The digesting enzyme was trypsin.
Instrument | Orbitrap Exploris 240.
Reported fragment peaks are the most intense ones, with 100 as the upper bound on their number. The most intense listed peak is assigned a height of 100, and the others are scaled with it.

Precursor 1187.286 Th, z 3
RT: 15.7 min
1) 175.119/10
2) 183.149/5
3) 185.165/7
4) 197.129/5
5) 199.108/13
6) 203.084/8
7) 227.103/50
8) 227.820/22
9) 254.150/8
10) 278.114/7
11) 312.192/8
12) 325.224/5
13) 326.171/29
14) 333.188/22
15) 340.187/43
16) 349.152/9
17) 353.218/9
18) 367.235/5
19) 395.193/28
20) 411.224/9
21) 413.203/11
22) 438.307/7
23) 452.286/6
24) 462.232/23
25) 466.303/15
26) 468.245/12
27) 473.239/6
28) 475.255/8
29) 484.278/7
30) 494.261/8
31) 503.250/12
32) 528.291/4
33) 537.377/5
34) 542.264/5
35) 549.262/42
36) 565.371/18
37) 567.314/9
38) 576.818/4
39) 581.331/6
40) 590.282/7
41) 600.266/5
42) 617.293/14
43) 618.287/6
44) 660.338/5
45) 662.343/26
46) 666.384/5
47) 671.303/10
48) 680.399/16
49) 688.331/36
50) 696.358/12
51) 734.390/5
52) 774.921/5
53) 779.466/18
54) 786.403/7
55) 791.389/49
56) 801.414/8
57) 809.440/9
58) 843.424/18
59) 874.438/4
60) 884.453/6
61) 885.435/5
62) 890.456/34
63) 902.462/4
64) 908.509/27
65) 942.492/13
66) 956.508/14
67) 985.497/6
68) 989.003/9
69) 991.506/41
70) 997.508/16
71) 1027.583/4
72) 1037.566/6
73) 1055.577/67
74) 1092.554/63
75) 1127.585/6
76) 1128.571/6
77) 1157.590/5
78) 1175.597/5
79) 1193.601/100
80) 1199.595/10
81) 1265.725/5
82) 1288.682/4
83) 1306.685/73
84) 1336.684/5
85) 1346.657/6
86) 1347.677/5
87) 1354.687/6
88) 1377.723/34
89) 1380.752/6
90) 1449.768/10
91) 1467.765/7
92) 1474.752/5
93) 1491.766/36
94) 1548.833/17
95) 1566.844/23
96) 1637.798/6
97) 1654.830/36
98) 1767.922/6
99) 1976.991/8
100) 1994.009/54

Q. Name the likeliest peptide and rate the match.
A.
1) VIGPVVDVEFPLDSVPEIYNALTTTVELSEGTR | 99%

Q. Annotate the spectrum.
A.
1193.601  y11
1306.685  y12
1055.577  b10
1092.554  y10
1994.009  y18
227.103  int(PE)
791.389  y7
340.187  int(PEI)
549.262  y5
991.506  y9
1654.830  y15
688.331  int(PEIYNA)
1491.766  y14
890.456  y8
1377.723  y13
326.171  int(PLD)
908.509  b9
662.343  y6
462.232  y4
1566.844  b15
333.188  y3
565.371  b6
779.466  b8
1548.833  b15-H2O
680.399  b7
997.508  y18²⁺
466.303  b5
617.293  int(PEIYN)
199.108  int(PE-CO)
503.250  int(PEIY)
413.203  int(PLDS)
175.119  y1
1449.768  b14-H2O
353.218  int(GPVV)
349.152  int(YNA)
989.003  y18-NH3²⁺
411.224  int(PVVD)
254.150  int(GPV)
1976.991  y18-NH3
1467.765  b14
438.307  a5
185.165  a2
278.114  int(YN)
884.453  y16²⁺
1637.798  y15-NH3
1767.922  y16
473.239  int(VEFP)
1380.752  b13
1037.566  b10-H2O
1265.725  b12
367.235  b4
1474.752  y14-NH3
537.377  a6
1175.597  y11-H2O
197.129  int(PV)
1027.583  a10
1288.682  y12-H2O